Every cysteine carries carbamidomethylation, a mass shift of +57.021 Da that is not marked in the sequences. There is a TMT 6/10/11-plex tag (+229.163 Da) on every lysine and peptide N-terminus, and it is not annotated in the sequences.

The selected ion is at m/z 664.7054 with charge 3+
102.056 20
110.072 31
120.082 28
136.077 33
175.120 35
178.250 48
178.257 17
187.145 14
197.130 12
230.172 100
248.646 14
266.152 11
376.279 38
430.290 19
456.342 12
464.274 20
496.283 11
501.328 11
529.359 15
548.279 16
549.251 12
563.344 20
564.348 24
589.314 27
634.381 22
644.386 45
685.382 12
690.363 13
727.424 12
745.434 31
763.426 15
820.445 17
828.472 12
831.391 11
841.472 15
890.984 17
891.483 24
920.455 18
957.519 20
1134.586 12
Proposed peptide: SIVDTITLTETPGPYR - 99%
Calculated mass: 1991.0778 Da
Precursor error: +8.3 ppm
Share of listed intensity explained: 43%
Bonds covered: 9 of 15
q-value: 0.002
Protein: Uncharacterized protein (Dhaf_3208, B8G1H5)
Position in protein: 171-186
Taxon: Desulfitobacterium hafniense
Order not fixed by the main ion series: S1-I2, T7-L8, T9-E10, P12-Y15
Peaks accounted for:
m/z 102.056: immonium E
m/z 136.077: immonium Y
m/z 175.120: y1
m/z 230.172: cleaved tag
m/z 430.290: b2
m/z 529.359: b3
m/z 589.314: y5
m/z 644.386: b4
m/z 690.363: y6
m/z 727.424: b5-18
m/z 745.434: b5
m/z 920.455: y8
m/z 1134.586: y10

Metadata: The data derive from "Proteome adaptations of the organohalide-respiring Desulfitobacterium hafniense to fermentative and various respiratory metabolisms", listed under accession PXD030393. Origin (species): Desulfitobacterium hafniense DCB-2. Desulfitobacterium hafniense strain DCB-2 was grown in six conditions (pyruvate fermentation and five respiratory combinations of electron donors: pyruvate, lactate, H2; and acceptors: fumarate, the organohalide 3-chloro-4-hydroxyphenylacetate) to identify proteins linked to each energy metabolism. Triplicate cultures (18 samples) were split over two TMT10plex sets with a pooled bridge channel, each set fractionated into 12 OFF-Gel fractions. Experimental condition: strain: DCB-2; material: cells; extract: OFF-Gel peptide fraction; fraction: 02. Digest: trypsin. Acquisition details: instrument Orbitrap Fusion Lumos, fragmentation HCD.